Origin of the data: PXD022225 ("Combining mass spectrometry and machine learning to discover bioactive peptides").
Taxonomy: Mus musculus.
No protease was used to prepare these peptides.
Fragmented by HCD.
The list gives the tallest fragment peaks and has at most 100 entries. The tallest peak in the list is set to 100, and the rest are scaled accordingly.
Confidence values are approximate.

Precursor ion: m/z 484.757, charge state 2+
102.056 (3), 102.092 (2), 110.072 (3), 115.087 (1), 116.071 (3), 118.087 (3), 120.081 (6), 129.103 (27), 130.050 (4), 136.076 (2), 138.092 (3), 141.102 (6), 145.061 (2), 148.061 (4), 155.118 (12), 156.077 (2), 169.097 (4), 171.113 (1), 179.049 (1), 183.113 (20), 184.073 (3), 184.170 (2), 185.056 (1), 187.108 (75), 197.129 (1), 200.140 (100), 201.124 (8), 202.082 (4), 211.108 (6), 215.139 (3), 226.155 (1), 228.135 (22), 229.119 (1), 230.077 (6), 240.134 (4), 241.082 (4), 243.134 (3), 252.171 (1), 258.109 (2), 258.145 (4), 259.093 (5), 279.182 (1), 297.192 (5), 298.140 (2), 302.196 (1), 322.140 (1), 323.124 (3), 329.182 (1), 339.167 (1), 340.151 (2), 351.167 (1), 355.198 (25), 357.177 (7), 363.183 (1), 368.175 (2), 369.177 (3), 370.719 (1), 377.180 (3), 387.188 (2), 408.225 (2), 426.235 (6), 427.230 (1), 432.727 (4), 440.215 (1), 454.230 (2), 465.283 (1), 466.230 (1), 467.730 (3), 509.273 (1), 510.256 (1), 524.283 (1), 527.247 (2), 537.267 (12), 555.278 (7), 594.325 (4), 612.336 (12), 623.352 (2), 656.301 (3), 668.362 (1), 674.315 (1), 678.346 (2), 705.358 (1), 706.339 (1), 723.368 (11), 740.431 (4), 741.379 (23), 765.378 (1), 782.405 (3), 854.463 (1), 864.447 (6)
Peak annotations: y(2) = 187.108; y(3) = 258.145; y(4) = 355.198; y(6) = 612.336; y(7) = 741.379; y(8) = 854.463; b(2) = 228.135; b(3) = 357.177; b(7) = 782.405; y(2)-H2O = 169.097; y(3)-H2O = 240.134; y(6)-H2O = 594.325; y(7)-H2O = 723.368; b(2)-NH3 = 211.108; b(3)-H2O = 339.167; b(3)-NH3 = 340.151; b(7)-NH3 = 765.378; a(2) = 200.140; a(3) = 329.182; int LE-CO = 215.139; int KP = 226.155; int EE-H2O = 241.082; int LE = 243.134; int EE = 259.093; int KPA = 297.192; int EEK-H2O = 369.177; int EEK = 387.188; int EKPA = 426.235; imm. E = 102.056
Proposed peptides:
  NLEEKPAPA [0.99]
Modifications: none
Monoisotopic mass: 967.4975 Da
Protein: Apolipoprotein A-II (Apoa2, P09813)
Location: 92-100
Protein's organism: Mus musculus
Observed mass: 967.499 Da
Order not fixed by the main ion series: E4-K5, P8-A9